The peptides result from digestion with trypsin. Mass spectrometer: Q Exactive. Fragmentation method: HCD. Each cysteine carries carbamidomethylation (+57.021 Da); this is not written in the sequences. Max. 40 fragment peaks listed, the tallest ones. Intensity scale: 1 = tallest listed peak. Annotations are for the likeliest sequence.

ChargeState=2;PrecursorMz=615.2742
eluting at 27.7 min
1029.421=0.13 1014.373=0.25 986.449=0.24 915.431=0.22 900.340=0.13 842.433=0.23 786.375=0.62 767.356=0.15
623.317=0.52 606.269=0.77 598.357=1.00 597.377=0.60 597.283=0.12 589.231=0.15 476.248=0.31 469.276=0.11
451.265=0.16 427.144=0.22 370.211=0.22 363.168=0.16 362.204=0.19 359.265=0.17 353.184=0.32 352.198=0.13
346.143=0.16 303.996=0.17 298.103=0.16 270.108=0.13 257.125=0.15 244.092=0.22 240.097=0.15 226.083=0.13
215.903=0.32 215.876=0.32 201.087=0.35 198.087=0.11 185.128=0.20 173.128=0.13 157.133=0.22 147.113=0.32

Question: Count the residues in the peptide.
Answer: The peptide is 10 residues long.

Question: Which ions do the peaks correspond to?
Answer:
y1: 147.113
b2-H2O: 226.083
b2: 244.092
b3-NH3: 298.103
y3: 362.204
b4-NH3: 427.144
y4: 476.248
b5-H2O: 589.231
prec-H2O++: 606.269
y5: 623.317
y6: 786.375
y7: 915.431
y8: 986.449

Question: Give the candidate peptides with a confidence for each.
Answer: QDAEYFNSQK [99%]

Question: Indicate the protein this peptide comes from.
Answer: Leukocyte antigen (BoLA-DQB, Q9TVC6), residues 88 to 97.